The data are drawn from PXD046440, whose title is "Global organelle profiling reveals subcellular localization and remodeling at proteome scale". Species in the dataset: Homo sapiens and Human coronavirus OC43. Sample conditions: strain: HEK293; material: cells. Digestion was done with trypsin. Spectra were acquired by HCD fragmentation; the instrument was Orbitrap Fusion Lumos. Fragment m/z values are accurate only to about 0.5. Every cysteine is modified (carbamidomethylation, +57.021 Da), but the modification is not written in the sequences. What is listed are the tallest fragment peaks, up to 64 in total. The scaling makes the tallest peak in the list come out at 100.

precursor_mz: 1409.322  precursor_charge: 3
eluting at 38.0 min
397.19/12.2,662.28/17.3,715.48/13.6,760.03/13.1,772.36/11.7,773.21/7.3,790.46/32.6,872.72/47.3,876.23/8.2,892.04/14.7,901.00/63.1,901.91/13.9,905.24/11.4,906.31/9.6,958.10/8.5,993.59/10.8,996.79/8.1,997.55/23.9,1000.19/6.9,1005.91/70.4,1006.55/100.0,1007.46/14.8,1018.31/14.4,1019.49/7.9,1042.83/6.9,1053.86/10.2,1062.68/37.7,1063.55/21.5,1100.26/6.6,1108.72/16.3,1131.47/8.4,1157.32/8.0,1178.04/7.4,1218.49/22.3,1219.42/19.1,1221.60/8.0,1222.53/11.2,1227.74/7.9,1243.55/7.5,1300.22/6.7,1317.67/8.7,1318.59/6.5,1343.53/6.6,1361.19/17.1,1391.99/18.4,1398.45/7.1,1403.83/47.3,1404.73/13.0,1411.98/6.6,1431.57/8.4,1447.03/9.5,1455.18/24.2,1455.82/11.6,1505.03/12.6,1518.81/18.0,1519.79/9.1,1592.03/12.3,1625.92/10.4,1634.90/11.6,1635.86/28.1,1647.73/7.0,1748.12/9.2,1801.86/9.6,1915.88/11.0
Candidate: GAAEEEQQDSGSEPRGDEDDIPLGPQSNVSLLDQHQHLK
Probability: 99%
Mods: none | Formula: C174H273N53O70 | Theoretical neutral mass: 4224.9432 Da | Explained intensity: 51% | From protein: Probable ATP-dependent RNA helicase DDX41 (DDX41, Q9UJV9) | Residues: 57-95 | Taxon: Homo sapiens | Measured neutral mass: 4224.944 Da
Ion assignments: 397.19 [y3], 662.28 [y5], 715.48 [b7], 760.03 [y13++], 772.36 [y6-H2O], 773.21 [y6-H2O isotope], 790.46 [y6], 872.72 [y15++ or b17++], 901.00 [y16++], 905.24 [y7], 1005.91 [y18++], 1018.31 [y8], 1019.49 [y8 isotope], 1042.83 [b20-H2O++], 1062.68 [y19++], 1108.72 [b21++], 1131.47 [y9], 1157.32 [b22++], 1178.04 [y21++], 1218.49 [y10], 1219.42 [y10 isotope], 1317.67 [y11], 1431.57 [y12], 1455.18 [b28++ or y26++], 1505.03 [b29++], 1518.81 [y13], 1519.79 [y13 isotope], 1625.92 [y30-H2O++], 1634.90 [y30++]